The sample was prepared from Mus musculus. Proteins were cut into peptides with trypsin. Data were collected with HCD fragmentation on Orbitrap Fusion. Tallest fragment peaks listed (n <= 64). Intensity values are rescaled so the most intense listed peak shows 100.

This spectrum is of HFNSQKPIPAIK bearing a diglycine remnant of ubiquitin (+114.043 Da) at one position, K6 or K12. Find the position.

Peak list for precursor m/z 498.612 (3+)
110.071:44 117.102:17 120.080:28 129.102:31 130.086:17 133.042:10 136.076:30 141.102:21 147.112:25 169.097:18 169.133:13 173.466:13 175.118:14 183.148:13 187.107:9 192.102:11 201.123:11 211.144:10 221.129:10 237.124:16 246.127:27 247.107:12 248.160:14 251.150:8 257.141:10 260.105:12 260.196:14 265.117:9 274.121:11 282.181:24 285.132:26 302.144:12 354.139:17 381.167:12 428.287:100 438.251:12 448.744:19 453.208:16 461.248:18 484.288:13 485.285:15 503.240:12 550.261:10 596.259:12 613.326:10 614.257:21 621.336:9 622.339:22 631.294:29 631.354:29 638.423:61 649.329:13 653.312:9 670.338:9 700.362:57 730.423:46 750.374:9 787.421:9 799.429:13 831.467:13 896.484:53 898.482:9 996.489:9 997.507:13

With the modification on K6 there is a fit to y1 at 147.112, y4 at 428.287 and y6 at 638.423; with it on K12 there is not. Site: K6. Peptide: HFNSQK(+114.04)PIPAIK.

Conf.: high, 99%
Interpreted peaks: y1 = 147.112; y2 = 260.196; y4 = 428.287; y6 = 638.423; b2 = 285.132; b5 = 614.257; y1-H2O = 129.102; y1-NH3 = 130.086; b3-H2O = 381.167; b5-H2O = 596.259; a2 = 257.141; IPA internal = 282.181; Imm-H = 110.071; Imm-F = 120.080
Probably mixed in: YTVGLGQTR, 2+, precursor 497.77. Ions: y1 = 175.118; b2 = 265.117; y4 = 461.248; y6 = 631.354; y7 = 730.423; y8 = 831.467